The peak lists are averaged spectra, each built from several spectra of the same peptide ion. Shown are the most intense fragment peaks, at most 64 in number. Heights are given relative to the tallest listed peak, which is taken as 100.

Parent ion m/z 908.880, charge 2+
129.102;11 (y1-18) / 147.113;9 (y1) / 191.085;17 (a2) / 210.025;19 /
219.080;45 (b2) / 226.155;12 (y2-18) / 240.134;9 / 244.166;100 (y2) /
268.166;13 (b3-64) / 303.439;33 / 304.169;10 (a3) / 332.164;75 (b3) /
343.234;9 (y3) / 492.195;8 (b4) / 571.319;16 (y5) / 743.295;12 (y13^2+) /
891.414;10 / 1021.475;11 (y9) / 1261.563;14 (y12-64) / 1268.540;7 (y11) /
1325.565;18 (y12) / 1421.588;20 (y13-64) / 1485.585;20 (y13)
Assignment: M(ox)AIC(cam)GSC(cam)GM(ox)M(ox)VNNVPK - 99%
Modified residues: oxidation on M1, carbamidomethylation on C4, carbamidomethylation on C7, oxidation on M9 and oxidation on M10
Elemental formula: C70H121N21O25S5
Backbone bonds with an ion: 9 of 15
From protein: Fumarate reductase iron-sulfur subunit (frdB, P0AC47)
Residues whose order the peaks leave open: M1-A2, S6-C7, G8-V11

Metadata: Organism: Escherichia coli. Note that fragmentation was by HCD.